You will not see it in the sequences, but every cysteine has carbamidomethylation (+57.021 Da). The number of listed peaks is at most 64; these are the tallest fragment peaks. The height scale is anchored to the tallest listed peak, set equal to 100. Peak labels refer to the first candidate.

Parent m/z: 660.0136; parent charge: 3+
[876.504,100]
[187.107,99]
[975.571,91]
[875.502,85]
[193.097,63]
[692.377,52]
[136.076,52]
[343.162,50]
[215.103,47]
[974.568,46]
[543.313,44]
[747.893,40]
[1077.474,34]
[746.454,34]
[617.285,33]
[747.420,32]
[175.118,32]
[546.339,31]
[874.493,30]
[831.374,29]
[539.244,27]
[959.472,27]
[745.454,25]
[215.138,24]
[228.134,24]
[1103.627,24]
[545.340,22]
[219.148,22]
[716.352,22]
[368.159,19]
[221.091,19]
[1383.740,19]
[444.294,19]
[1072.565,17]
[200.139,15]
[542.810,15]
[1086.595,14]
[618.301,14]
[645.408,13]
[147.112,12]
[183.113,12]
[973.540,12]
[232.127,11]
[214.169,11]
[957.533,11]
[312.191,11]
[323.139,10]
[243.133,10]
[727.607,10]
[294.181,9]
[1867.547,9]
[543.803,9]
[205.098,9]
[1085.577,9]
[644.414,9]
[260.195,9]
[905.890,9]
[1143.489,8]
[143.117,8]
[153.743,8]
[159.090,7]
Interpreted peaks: 136.08 (imm. Y); 175.12 (y1); 193.10 (a2); 221.09 (b2); 294.18 (internal PTI-H2O); 312.19 (internal PTI); 368.16 (b3); 617.29 (y5); 692.38 (y12^2); 716.35 (y6); 747.89 (y13-NH3^2); 831.37 (y7); 959.47 (y8); 1072.57 (y9); 1383.74 (y12)
Proposed sequence: GYFVQPTILKDVPEESR
Probability: 0.99
Also possible: -
Mods: none | Theoretical neutral mass: 1977.0207 Da | Precursor mass error: -0.9 ppm | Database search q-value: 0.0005 | Protein match: aldehyde dehydrogenase (NAD(+)) (ASPBRDRAFT_33923, A0A1L9U790) | Location: 371-387 | Species: Aspergillus brasiliensis | Residues whose order the peaks leave open: G1-Y2, V4-Q5, P6-I8, P13-S16

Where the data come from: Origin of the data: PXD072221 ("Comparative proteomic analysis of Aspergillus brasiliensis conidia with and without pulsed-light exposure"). Species: Aspergillus brasiliensis CBS 101740. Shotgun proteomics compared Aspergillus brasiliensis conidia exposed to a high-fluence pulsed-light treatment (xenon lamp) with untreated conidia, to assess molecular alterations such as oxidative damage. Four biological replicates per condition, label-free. Experimental condition: strain: CBS 101740; material: conidia; treatment: untreated control; dose: 0 J/cm2. Digestion: trypsin. Recorded on Q Exactive HF.